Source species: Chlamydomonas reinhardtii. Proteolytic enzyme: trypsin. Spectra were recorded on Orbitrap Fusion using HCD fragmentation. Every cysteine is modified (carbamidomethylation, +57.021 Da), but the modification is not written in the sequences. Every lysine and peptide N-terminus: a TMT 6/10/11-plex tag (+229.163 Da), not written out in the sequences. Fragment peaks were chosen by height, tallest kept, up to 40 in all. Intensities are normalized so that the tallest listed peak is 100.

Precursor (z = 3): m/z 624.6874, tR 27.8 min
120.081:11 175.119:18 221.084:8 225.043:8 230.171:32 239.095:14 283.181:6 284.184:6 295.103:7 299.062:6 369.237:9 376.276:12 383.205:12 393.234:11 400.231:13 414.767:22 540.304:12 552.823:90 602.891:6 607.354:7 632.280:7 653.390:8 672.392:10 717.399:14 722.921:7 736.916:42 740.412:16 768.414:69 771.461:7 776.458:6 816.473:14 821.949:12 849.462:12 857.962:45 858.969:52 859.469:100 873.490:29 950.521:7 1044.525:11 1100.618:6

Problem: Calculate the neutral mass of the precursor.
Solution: Multiplying (m/z − 1.00728) by 3 gives a neutral mass of 1871.040 Da.

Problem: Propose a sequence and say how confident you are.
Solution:
1) YFLDFEAKPQR 99%

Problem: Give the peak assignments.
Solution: 552.82 -> y7++, 768.41 -> b4, 736.92 -> b8++, 230.17 -> whole tag, 414.77 -> y5++, 175.12 -> y1, 740.41 -> y10++, 400.23 -> y3, 849.46 -> b10++, 540.30 -> b2, 383.21 -> y3-NH3, 1044.53 -> b6, 393.23 -> b1, 120.08 -> F immonium, 653.39 -> b3

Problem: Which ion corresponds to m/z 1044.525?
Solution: The ion at m/z 1044.525 is b6, corresponding to the first 6 residues (YFLDFE), charge 1+.